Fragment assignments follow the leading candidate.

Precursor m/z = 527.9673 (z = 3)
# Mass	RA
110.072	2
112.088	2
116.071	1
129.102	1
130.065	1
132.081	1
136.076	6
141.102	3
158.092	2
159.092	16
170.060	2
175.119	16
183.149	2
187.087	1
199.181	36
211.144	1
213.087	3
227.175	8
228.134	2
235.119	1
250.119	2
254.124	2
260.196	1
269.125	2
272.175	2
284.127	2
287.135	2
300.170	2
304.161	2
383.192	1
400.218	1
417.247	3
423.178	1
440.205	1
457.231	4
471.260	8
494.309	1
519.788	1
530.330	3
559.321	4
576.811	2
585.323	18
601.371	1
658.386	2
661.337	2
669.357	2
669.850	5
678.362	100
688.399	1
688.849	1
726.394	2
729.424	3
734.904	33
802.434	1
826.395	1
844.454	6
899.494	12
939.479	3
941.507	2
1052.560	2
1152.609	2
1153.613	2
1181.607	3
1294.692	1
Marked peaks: y1 at 175.119, y2 at 304.161, y3 at 417.247, y4 at 530.330, y5 at 601.371, y6 at 688.399, y7 at 802.434, y8 at 899.494, y10²⁺ at 585.323, y11²⁺ at 678.362, y12²⁺ at 734.904, b2 at 227.175, b9 at 1052.560, y1-NH3 at 158.092, y2-NH3 at 287.135, y3-NH3 at 400.218, y9-NH3²⁺ at 519.788, y10-NH3 at 1152.609, y10-NH3²⁺ at 576.811, y11-H2O²⁺ at 669.357, y11-NH3²⁺ at 669.850, y12-NH3²⁺ at 726.394, a2 at 199.181, int(LW-CO) at 272.175, int(LW) at 300.170, int(WNR) at 457.231, immonium R-NH3 at 112.088, immonium W at 159.092
Matches:
1) ILWNRPNSALLER - very high, 99%
PTMs: none
Elemental formula: C71H116N22O19
Calculated monoisotopic mass: 1580.8787 Da
Backbone bonds with an ion: 11 of 12
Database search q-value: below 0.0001
Taxon: Myxococcus xanthus
Residues whose order the peaks leave open: N4-R5
Probable co-eluting peptide: LPDAVAEALR [z=2] - b2 at 211.144, y5 at 559.321, y6 at 658.386, y7 at 729.424, y8 at 844.454, y9 at 941.507

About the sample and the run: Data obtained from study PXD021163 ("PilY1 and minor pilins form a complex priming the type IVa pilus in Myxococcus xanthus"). The origin of the sample is Myxococcus xanthus DK 1622. Sample details: strain: DK1622 derivative. The proteins were cleaved with trypsin. The experiment used Q Exactive as its mass spectrometer.